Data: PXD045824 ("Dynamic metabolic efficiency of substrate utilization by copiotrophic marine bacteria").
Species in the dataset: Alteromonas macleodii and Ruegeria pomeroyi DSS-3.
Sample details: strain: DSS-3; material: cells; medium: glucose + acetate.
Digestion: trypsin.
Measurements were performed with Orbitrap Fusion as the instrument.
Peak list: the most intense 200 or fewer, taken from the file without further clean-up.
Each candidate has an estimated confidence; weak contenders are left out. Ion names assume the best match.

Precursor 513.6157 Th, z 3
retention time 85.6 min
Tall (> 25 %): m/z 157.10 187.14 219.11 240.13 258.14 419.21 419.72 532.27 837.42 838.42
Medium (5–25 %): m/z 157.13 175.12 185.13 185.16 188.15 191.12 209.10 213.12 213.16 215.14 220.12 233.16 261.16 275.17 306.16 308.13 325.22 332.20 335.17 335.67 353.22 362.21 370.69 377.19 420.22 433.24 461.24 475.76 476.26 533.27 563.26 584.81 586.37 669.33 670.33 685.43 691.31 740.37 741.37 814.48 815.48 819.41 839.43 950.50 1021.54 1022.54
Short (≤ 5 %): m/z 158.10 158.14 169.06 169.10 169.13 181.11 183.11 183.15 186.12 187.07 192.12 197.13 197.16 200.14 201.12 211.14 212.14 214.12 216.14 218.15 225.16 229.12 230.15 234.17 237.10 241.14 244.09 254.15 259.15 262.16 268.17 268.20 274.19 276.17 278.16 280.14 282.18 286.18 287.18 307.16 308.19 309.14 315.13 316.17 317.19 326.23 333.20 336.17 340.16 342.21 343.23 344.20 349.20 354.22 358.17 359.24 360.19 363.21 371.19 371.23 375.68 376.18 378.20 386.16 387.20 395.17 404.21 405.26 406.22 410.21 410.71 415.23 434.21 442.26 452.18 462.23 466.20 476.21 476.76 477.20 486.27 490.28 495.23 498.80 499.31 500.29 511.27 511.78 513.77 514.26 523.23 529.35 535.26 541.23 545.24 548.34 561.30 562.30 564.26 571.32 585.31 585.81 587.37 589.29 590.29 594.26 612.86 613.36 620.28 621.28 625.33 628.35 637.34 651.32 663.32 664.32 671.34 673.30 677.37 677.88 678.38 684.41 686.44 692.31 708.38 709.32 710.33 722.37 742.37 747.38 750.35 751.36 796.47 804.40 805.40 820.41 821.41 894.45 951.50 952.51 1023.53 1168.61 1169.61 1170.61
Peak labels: 218.15 y2 +AK, 275.17 y3 +G, 404.21 y4 +E, 461.24 y5 +G, 532.27 y6 +A, 669.33 y7 +H, 335.17 y7^2+, 740.37 y8 +A, 370.69 y8^2+, 837.42 y9 +P, 419.21 y9^2+, 950.50 y10 +L, 475.76 y10^2+, 1021.54 y11 +A, 511.27 y11^2+, 1168.61 y12 +F, 584.81 y12^2+, 157.10 b2 +GV, 258.14 b3 +T, 371.23 b4 +L, 200.14 y2-H2O, 201.12 y2-NH3, 651.32 y7-H2O, 819.41 y9-H2O, 410.21 y9-H2O^2+, 240.13 b3-H2O, 353.22 b4-H2O, 500.29 b5-H2O, 571.32 b6-H2O, 684.41 b7-H2O, 230.15 a3, 343.23 a4, 157.13 int. AL-CO, 169.06 int. GE-H2O, 169.10 int. PA, 181.11 int. AH-CO, 183.15 int. LP-CO, 185.13 int. AL, 187.07 int. GE, 187.14 int. TL-CO, 191.12 int. FA-CO, 197.13 int. TL-H2O, 209.10 int. AH, 211.14 int. LP, 215.14 int. TL, 219.11 int. FA, 233.16 int. LF-CO, 244.09 int. GEG, 261.16 int. LF, 280.14 int. AHA, 282.18 int. ALP, 306.16 int. PAH, 315.13 int. AGEG, 332.20 int. LFA, 344.20 int. TLF-H2O, 362.21 int. TLF, 377.19 int. PAHA, 395.17 int. HAGE, 433.24 int. TLFA, 563.26 int. PAHAGE, 158.10 b2 13C, 158.14 int. AL-CO 13C, 188.15 int. TL-CO 13C, 192.12 int. FA-CO 13C, 216.14 int. TL 13C, 220.12 int. FA 13C, 234.17 int. LF-CO 13C, 241.14 b3-H2O 13C, 259.15 b3 13C, 262.16 int. LF 13C, 276.17 y3 13C, 307.16 int. PAH 13C, 333.20 int. LFA 13C, 335.67 y7^2+ 13C, 336.17 y7^2+ 13C2, 354.22 b4-H2O 13C, 363.21 int. TLF 13C, 371.19 y8^2+ 13C, 378.20 int. PAHA 13C, 410.71 y9-H2O^2+ 13C, 419.72 y9^2+ 13C, 420.22 y9^2+ 13C2, 476.26 y10^2+ 13C, 476.76 y10^2+ 13C2, 511.78 y11^2+ 13C, 533.27 y6 13C, 564.26 int. PAHAGE 13C, 585.31 y12^2+ 13C, 585.81 y12^2+ 13C2, 670.33 y7 13C, 671.34 y7 13C2, 741.37 y8 13C, 742.37 y8 13C2, 820.41 y9-H2O 13C, 821.41 y9-H2O 13C2, 838.42 y9 13C, 839.43 y9 13C2, 951.50 y10 13C, 952.51 y10 13C2, 1022.54 y11 13C, 1169.61 y12 13C, 1170.61 y12 13C2
Match: GVTLFALPAHAGEGAK (0.99)
Modifications: none; Chemical formula: C70H111N19O20; Mass error: -0.0 ppm; Share of listed intensity explained: 80%; Cleavages seen: 13 of 15; Protein match: COQ9 C-terminal domain-containing protein (SPO0230, Q5LX28); Location: 105-120; Taxon: Ruegeria pomeroyi